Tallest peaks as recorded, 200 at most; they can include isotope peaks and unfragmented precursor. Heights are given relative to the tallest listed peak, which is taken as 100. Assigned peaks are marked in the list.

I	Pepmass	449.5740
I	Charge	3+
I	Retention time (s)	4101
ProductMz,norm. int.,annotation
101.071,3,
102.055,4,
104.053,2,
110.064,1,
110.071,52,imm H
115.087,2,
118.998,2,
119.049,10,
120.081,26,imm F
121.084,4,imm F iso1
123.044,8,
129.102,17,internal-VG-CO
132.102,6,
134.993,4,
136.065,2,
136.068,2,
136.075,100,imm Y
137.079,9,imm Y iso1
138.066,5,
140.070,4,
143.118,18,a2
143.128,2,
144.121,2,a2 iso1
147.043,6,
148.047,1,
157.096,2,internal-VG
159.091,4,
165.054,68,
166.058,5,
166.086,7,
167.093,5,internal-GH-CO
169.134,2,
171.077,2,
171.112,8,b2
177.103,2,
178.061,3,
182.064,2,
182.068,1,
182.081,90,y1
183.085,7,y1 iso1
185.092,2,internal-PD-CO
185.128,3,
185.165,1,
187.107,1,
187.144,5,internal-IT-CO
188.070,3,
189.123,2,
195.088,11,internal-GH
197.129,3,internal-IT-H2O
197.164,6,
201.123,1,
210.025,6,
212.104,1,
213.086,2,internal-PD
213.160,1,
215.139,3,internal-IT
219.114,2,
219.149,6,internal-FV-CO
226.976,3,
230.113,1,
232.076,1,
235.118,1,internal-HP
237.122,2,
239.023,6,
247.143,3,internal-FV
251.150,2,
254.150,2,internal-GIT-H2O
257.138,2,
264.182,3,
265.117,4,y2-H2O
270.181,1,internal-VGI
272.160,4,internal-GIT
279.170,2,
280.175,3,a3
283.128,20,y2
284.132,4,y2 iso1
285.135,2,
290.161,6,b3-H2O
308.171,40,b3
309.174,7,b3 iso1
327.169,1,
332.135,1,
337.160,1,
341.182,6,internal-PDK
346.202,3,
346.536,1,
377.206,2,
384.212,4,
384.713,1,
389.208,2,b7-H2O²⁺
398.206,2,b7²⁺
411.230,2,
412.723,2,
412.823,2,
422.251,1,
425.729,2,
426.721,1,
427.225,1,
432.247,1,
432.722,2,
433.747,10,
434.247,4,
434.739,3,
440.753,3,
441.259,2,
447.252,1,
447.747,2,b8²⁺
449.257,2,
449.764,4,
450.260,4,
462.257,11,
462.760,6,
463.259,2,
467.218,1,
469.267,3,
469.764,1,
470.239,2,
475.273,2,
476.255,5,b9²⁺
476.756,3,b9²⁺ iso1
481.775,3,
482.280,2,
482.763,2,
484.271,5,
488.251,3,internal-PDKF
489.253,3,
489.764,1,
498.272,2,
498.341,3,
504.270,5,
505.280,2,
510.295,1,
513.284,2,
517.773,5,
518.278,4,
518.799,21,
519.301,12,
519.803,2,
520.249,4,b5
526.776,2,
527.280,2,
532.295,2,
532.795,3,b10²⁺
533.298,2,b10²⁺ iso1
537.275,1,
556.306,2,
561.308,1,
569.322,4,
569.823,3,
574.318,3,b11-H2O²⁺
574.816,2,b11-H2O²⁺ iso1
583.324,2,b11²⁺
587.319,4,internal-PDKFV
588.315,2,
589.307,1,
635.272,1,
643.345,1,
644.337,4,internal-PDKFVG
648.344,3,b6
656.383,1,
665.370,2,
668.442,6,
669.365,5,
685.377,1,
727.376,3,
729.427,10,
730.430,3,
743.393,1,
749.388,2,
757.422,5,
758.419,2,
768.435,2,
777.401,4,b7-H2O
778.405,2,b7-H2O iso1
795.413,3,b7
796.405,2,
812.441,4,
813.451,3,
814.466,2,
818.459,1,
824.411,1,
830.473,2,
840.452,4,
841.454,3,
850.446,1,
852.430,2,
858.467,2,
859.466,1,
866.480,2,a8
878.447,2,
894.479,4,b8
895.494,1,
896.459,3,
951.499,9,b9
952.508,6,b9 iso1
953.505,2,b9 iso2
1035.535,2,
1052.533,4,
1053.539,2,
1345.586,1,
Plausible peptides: {"LGHPDKFVGITY": "almost certain"}
Chemical formula: C64H95N15O17
Calculated monoisotopic mass: 1345.7030 Da
Precursor error: -2.1 ppm
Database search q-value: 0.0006

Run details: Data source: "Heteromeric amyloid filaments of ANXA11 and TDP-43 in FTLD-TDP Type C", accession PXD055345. This one is from Homo sapiens. Sample conditions: material: prefrontal cortex, sarkosyl-insoluble filament extract; clinical group: FTLD-TDP type C; extract: sarkosyl-insoluble, chymotrypsin digest; fraction: 1. The protease here was chymotrypsin. MS/MS on Q Exactive Plus, fragmentation by HCD.